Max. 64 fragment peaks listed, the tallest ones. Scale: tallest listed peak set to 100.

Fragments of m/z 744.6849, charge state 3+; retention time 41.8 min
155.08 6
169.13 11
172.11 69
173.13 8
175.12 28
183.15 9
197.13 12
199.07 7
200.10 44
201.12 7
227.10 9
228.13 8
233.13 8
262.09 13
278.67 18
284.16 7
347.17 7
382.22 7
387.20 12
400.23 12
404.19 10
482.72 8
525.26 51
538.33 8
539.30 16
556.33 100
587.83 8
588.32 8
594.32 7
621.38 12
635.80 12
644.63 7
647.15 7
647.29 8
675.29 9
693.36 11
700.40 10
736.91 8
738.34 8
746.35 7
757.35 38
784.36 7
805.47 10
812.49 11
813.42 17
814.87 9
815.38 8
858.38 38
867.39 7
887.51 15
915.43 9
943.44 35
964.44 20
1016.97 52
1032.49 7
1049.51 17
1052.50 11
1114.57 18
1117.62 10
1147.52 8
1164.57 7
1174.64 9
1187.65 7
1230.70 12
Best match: [+57.0215]-AAFGISDSYVDGSSFDPQRR [probable]
Mods: carbamidomethylation on the N-terminus; Molecular formula: C96H142N28O34; Intensity explained: 57%; Bond coverage: 10 of 19; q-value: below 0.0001; Protein match: Serine/arginine repetitive matrix protein 2 (SRRM2, Q9UQ35); Location: 137-156; Taxon: Homo sapiens; Neutral mass: 2231.033 Da; Residues the ladder does not order: S8-D11, G12-D16, P17-R19
Matched peaks:
mz,ion
175.12,y1
556.33,y4
278.67,y4(2+)
1049.51,y9
525.26,y9(2+)
757.35,y13(2+)
814.87,y14(2+)
858.38,y15(2+)
943.44,y17(2+)
1016.97,y18(2+)
1052.50,y19(2+)
200.10,b2
347.17,b3
404.19,b4
539.30,y4-NH3
1032.49,y9-NH3
172.11,a2
173.13,int. IS-CO
201.12,int. IS
382.22,int. PQR

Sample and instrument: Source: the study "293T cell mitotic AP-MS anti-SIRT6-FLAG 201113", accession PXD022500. Taxonomy: Homo sapiens. Proteins were subjected to digestion with trypsin. The fragmentation method was HCD, and the measurements were made on Q Exactive HF.